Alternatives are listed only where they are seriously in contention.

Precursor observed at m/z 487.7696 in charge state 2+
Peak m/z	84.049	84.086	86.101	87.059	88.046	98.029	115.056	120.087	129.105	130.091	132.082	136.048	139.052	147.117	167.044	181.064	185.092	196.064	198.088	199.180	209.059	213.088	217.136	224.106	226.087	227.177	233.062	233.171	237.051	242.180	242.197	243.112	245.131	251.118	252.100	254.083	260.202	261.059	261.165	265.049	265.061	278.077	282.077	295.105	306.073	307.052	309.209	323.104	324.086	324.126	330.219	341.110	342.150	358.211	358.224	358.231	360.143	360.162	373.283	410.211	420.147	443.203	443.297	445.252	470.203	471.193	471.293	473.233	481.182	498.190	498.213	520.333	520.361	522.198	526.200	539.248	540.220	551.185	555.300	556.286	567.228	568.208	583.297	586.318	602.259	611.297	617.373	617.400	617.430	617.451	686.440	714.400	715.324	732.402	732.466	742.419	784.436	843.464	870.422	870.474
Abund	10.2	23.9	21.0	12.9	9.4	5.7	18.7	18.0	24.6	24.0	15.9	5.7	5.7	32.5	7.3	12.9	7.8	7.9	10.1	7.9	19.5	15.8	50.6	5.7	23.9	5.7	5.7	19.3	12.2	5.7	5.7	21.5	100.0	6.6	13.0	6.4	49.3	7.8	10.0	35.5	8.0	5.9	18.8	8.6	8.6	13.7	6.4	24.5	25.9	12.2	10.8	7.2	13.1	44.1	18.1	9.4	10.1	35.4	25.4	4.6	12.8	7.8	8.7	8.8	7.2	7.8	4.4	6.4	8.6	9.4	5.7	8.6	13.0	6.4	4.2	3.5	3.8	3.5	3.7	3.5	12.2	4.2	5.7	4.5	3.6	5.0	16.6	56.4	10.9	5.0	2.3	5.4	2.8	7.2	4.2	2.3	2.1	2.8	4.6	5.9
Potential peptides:
  NQDPFILK, 0.99
Formula: C45H71N11O13
Monoisotopic mass: 973.5233 Da
Intensity explained: 31%
Cleavages seen: 6 of 7
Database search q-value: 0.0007
Protein: tRNA uridine 5-carboxymethylaminomethyl modification enzyme MnmG (mnmG, A0ABD7CBE2)
Residues: 394-401
Organism: Helicobacter pylori
Precursor neutral mass: 973.525 Da
Stretches of unproven order: N1-Q2
Assignments:
147.12,y1
260.20,y2
373.28,y3
520.36,y4
617.40,y5
309.21,y5(2+)
732.40,y6
243.11,b2
602.26,b5
715.32,b6
129.11,y1-18
130.09,y1-17
714.40,y6-18
358.21,y6-17(2+)
843.46,y7-17
226.09,b2-17
341.11,b3-17
87.06,a1
360.16,int. DPF
471.29,int. PFIL

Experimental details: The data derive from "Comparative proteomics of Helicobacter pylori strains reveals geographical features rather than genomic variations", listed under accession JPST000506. Experimental condition: organism: Helicobacter pylori. The peptides come from proteins digested with trypsin.